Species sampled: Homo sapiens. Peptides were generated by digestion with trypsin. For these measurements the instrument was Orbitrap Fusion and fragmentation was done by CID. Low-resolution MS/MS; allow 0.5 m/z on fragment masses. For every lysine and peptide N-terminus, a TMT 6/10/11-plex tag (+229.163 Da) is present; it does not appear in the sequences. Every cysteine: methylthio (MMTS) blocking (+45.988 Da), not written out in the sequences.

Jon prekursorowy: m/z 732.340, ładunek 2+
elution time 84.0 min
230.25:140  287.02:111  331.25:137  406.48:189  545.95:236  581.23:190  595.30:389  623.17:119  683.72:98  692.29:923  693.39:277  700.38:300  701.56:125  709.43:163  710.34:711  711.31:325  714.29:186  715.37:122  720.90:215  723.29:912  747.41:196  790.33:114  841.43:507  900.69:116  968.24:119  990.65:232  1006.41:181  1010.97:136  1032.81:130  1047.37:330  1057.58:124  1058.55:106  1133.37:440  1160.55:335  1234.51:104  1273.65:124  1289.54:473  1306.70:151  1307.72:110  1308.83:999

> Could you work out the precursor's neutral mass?
The value is 1462.665 Da, the product of (m/z − 1.00728) and 2.

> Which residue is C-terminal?
Arginine [R].

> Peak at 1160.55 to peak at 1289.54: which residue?
gap=128.99; residue=glutamate (E); residue mass=129.04

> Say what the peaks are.
623.17 y5; 1133.37 y9; 331.25 b1 +T; 581.23 b3 +TC; 841.43 b5 +FI; 1047.37 b7 +CG; 1160.55 b8 +L; 1289.54 b9 +E; 710.34 b4-18; 700.38 a4; 723.29 parent-18^2; 711.31 b4-18+i

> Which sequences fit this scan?
TTCFICGLER (prob. 0.99)

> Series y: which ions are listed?
y5 and y9.

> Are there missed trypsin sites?
Missed sites: 0.